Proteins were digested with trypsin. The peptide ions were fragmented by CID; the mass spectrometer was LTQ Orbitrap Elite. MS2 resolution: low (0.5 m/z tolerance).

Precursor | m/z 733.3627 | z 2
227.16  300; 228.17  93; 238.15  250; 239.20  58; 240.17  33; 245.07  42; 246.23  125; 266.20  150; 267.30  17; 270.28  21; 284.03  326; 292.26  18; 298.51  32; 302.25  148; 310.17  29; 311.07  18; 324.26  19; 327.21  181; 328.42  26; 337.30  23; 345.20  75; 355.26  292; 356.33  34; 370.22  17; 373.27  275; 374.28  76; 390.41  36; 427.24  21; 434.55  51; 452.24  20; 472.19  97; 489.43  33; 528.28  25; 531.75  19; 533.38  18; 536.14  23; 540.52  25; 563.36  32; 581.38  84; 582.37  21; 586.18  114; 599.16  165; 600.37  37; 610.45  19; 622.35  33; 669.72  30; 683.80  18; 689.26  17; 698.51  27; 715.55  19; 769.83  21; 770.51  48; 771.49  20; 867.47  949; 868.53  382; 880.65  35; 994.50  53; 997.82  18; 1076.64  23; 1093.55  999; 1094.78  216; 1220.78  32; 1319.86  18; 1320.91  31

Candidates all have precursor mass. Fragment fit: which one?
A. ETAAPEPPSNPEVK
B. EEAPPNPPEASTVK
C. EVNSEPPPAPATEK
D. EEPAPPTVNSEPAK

Candidate A.

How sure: 99%
Fragment matches:
- 1093.55: y10
- 867.47: y8
- 868.53: y8 M+1
- 284.03: b3-H2O
- 355.26: b4-H2O
- 373.27: b4
- 599.16: b6
- 302.25: b3
- 246.23: y2
- 586.18: y5
- 472.19: y4
- 581.38: b6-H2O
- 374.28: b4 M+1
- 345.20: a4
- 994.50: b10
- 434.55: y8 2+
- 770.51: y7
- 880.65: b9
- 356.33: b4-H2O M+1
- 1220.78: b12
- 1076.64: y10-NH3
- 582.37: b6-H2O M+1
- 771.49: y7 M+1
- 452.24: b5-H2O